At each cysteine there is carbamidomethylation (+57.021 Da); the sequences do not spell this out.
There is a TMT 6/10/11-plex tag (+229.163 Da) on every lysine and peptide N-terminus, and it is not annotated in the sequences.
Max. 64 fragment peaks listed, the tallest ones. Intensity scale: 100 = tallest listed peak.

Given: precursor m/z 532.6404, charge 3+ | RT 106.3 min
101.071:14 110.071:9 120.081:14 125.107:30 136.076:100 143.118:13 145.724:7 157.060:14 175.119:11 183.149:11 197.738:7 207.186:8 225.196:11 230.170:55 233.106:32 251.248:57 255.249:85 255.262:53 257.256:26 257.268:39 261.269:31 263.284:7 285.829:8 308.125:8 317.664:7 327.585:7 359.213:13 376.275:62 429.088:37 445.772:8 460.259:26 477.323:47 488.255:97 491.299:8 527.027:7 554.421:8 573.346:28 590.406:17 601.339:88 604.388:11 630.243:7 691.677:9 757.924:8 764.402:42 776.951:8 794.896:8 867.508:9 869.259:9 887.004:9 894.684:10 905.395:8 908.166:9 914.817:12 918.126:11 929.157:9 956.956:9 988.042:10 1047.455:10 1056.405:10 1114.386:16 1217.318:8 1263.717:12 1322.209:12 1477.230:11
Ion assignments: y1 376.275, y2 477.323, y3 590.406, b1 359.213, b2 488.255, b3 601.339, b4 764.402, a2 460.259, a3 573.346, imm. Q 101.071, imm. Y 136.076, cleaved tag 230.170
Candidate peptides:
1. EELYQNLTK 99%
Calculated mass: 1594.8972 Da
Mass error: +1.3 ppm
Bond coverage: 7 of 8
Protein: EF-hand domain-containing protein (A0A3Q2FM16)
Location: 358-366
Neutral mass: 1594.899 Da

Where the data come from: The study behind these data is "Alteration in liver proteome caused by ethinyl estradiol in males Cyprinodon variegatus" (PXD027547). Sample: Cyprinodon variegatus. Recorded for this sample: run type: fraction series; material: liver; sex: male; TMT mix: 5 ethinyl estradiol 100 ng/L pools and 5 solvent control (DMSO) pools; time: 7 days exposure. The sample was digested using trypsin. MS/MS acquired on LTQ Orbitrap Elite.